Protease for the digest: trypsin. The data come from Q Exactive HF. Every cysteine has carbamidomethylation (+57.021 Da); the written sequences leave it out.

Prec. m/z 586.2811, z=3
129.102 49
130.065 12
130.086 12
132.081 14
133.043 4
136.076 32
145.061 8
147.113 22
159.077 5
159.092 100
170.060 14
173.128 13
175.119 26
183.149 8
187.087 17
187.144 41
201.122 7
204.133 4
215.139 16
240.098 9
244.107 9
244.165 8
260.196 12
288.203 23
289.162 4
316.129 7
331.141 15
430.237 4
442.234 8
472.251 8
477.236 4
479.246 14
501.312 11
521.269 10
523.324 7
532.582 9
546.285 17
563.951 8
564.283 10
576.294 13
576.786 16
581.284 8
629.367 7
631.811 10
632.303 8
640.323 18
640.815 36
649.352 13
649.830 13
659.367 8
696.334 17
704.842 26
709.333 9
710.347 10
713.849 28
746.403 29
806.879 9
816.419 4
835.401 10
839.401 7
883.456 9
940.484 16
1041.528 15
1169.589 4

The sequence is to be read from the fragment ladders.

The precursor has m/z 586.2811 and charge 3+, which gives a neutral mass of 1755.821 Da.

y-ion ladder, read starting at the C-terminus, from H2O plus a proton (19.018):
y1 175.119: +156.101 = R
y2 288.203: +113.084 = L/I
y4 546.285: +258.082 = a gap consistent with E + E
y5 659.367: +113.082 = L/I
y6 746.403: +87.036 = S
y7 883.456: +137.053 = H
y8 940.484: +57.028 = G
y9 1041.528: +101.044 = T
y10 1169.589: +128.061 = Q
Subtract the last y ion from the whole peptide (MH+): 587.24 = an unassigned stretch

b-ion ladder, read starting at the N-terminus, from a single proton (1.007):
b2 145.061: +144.054 = perhaps G + S (order unknown)
b3 331.141: +186.080 = W

From b 331.141, y 1169.589 and the neutral mass: 257.11 = perhaps A + W, or E + Q (order unknown)

Result: [144.054 Da]W[257.11 Da]QTGHSL[258.082 Da]LR, incomplete where a mass is shown. Read L as L or I.

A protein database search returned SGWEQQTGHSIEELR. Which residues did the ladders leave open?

Gap 144.054 -> SG (144.053)
Gap 257.11 -> EQ (257.101)
Gap 258.082 -> EE (258.085)
Its calculated mass is 1755.818 Da, and the precursor gives 1755.821.

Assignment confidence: 99%
Fragment assignments:
- 175.119: y1
- 288.203: y2
- 546.285: y4
- 659.367: y5
- 746.403: y6
- 883.456: y7
- 442.234: y7^2
- 940.484: y8
- 1041.528: y9
- 521.269: y9^2
- 1169.589: y10
- 713.849: y12^2
- 806.879: y13^2
- 835.401: y14^2
- 145.061: b2
- 331.141: b3
- 576.294: y10-H2O^2
- 576.786: y10-NH3^2
- 640.323: y11-H2O^2
- 640.815: y11-NH3^2
- 704.842: y12-H2O^2
- 159.077: TG internal
- 173.128: SI-CO internal
- 201.122: SI internal
- 244.107: GW internal
- 316.129: WE internal
- 159.092: immonium W